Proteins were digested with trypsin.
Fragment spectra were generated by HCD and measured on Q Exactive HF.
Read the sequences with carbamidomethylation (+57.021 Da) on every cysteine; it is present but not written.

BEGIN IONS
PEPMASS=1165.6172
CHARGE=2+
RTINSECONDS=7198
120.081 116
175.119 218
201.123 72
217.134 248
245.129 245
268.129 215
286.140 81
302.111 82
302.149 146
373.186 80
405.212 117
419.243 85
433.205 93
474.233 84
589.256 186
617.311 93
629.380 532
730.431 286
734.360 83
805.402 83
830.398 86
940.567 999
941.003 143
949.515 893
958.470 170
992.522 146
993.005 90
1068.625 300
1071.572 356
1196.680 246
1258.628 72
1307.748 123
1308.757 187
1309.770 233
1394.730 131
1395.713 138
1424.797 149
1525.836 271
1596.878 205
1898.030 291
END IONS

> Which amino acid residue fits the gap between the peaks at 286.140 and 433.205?
The peaks are 147.065 apart, matching phenylalanine (F) with residue mass 147.068.

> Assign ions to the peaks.
175.119	y1 +R
419.243	y3 +LM
629.380	y5 +PL
730.431	y6 +T
940.567	y8 +PI
1068.625	y9 +Q
1196.680	y10 +Q
1309.770	y11 +L
1424.797	y12 +D
1525.836	y13 +T
1596.878	y14 +A
1898.030	y17 +PGF
949.515	y17²⁺
1071.572	y19²⁺ +PF
286.140	b3 +TSP
433.205	b4 +F
734.360	b7 +PGF
941.003	y17-NH3²⁺
268.129	b3-H2O
405.212	a4
217.134	internal PF-CO
245.129	internal PF
302.149	internal FPG
373.186	internal PGFA
474.233	internal PGFAT
617.311	internal PFPGFA
120.081	imm F

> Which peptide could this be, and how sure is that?
TSPFPGFATDLQQPITPLLMR, probability 99%

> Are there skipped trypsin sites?
None present.

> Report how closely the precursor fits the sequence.
The m/z calculates to 1165.6143, so the error is +2.5 ppm.

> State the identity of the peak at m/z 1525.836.
The ion y13 accounts for m/z 1525.836: the last 13 residues (TDLQQPITPLLMR), charge 1+.